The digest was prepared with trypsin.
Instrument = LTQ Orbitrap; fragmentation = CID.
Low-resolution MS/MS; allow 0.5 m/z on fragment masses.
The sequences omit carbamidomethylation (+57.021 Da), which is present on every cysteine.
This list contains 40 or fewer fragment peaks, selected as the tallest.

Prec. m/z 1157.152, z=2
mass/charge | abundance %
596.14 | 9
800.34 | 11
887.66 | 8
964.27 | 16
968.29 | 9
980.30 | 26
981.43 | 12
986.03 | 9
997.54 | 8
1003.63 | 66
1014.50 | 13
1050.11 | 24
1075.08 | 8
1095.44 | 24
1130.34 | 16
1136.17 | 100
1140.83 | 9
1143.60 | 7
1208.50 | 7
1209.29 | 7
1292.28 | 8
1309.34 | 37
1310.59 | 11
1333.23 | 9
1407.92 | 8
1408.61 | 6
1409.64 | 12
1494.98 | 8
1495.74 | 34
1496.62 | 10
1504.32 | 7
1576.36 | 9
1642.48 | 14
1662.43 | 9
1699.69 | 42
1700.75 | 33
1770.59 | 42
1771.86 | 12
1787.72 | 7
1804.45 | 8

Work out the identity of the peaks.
{"y9": 980.30, "y10": 1095.44, "y11": 1208.50, "y12": 1309.34, "y13": 1408.61, "y14": 1495.74, "y15": 1642.48, "y16": 1699.69, "y17": 1770.59, "y19^2": 964.27, "y20^2": 1014.50, "y21^2": 1050.11, "b14": 1333.23, "y12-NH3": 1292.28, "b7-H2O": 596.14, "b9-H2O": 800.34, "b19-NH3": 1787.72, "y9+i": 981.43, "y14+i": 1496.62, "y16+i": 1700.75}

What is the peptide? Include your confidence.
TLATGVAGFSVTIDSLSAIKYAK
Confidence: 0.90

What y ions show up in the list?
y9, y10, y11, y12, y13, y14, y15, y16, y17, y19, y20 and y21.

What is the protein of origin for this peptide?
Formate acetyltransferase (C8U37_10827, A0A2T5IKY9), residues 509 to 531.

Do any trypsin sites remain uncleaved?
After K20; 1 in total.